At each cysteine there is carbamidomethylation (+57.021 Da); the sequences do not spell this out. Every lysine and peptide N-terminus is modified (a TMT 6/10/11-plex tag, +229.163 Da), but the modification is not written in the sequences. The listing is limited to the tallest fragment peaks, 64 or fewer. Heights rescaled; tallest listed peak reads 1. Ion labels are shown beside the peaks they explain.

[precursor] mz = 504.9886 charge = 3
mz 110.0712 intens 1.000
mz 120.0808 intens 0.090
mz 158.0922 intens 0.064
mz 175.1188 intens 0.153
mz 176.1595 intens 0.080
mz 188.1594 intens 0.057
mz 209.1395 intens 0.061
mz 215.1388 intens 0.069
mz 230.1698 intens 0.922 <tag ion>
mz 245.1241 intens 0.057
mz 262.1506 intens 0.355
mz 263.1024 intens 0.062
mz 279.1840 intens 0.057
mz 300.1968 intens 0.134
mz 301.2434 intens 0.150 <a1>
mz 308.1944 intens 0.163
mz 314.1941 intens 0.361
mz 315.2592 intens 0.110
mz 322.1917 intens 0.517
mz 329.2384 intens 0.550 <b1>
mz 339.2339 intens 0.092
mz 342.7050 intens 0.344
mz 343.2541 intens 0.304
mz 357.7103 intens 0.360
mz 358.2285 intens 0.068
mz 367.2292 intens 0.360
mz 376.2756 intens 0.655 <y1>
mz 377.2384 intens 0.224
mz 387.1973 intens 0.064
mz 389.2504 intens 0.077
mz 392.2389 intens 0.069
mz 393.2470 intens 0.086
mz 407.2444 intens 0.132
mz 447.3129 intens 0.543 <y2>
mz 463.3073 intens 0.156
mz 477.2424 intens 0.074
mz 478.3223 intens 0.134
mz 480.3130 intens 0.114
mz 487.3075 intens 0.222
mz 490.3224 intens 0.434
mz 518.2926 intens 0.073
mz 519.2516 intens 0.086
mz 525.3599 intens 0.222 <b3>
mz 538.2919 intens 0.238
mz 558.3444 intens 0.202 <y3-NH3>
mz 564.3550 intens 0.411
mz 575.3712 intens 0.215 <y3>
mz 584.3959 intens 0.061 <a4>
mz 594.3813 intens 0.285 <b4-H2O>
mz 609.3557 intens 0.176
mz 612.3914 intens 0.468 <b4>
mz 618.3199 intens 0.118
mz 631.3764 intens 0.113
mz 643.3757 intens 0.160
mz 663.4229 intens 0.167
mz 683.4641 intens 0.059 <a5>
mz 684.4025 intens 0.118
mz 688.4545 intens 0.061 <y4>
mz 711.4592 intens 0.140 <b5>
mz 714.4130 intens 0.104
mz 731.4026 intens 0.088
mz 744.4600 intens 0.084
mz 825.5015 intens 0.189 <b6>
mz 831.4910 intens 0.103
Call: VPVSVNLQAK (very strong)
Modified residues: only the fixed ones
Monoisotopic mass: 1511.9441 Da
Mass error: -0.1 ppm
Intensity explained: 35%
Species: Sus scrofa
Neutral mass: 1511.944 Da
Stretches of unproven order: P2-V3
Another precursor seems to contribute: HLEINPDHSIIETLR (4+, m/z 504.78): y1 175.1188, y3 389.2504, b2 480.3130, y4 518.2926, b3 609.3557, y5 631.3764, y6 744.4600, y7 831.4910

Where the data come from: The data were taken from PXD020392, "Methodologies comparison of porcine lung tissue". The sample under study is from Sus scrofa domesticus. Sample details: material: lung tissue; tmt mix: control and hydrogen sulfide inhalation lung samples; fraction: fraction 4. The sample was digested using trypsin. Spectra were acquired by HCD fragmentation; the instrument was Orbitrap Fusion Lumos.